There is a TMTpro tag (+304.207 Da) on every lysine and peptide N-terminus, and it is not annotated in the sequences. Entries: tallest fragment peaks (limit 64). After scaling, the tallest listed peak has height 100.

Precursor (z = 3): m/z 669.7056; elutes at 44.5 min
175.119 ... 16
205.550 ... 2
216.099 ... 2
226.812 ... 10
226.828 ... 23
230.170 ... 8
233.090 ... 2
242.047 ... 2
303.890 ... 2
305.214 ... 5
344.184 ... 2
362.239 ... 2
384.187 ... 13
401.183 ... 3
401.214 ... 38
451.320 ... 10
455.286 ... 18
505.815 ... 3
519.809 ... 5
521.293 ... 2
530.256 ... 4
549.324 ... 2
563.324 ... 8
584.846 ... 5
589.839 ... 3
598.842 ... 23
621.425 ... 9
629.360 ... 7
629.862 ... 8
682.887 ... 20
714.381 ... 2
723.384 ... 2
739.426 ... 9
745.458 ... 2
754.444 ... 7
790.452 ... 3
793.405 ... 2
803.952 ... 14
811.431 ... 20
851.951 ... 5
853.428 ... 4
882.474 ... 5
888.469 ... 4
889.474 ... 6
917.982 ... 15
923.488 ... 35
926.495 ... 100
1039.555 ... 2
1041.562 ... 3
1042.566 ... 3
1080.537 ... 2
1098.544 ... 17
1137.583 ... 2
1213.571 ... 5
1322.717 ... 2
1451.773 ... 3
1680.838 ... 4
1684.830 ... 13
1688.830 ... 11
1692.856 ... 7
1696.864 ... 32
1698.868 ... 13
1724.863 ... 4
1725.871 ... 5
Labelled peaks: 175.12 [y1], 305.21 [tag ion], 362.24 [b1], 384.19 [y3-NH3], 401.21 [y3], 455.29 [b3++], 519.81 [b4++], 530.26 [y4], 563.32 [b5++], 589.84 [b6-H2O++], 598.84 [b6++], 682.89 [b8++], 714.38 [y6], 739.43 [b9++], 803.95 [b10++], 811.43 [y7], 882.47 [y8], 1080.54 [y10-H2O], 1098.54 [y10], 1213.57 [y11]
Leading candidate: GKDESAPALEPER
Probability correct: 99%
Other candidates: nothing close
Mods: only the fixed ones | Calculated mass: 2006.0930 Da | Precursor mass error: +1.0 ppm | Intensity explained: 37% | Observed mass: 2006.095 Da | Order taken from the database: P11-E12

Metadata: Digestion was done with trypsin. The data come from Orbitrap Fusion Lumos.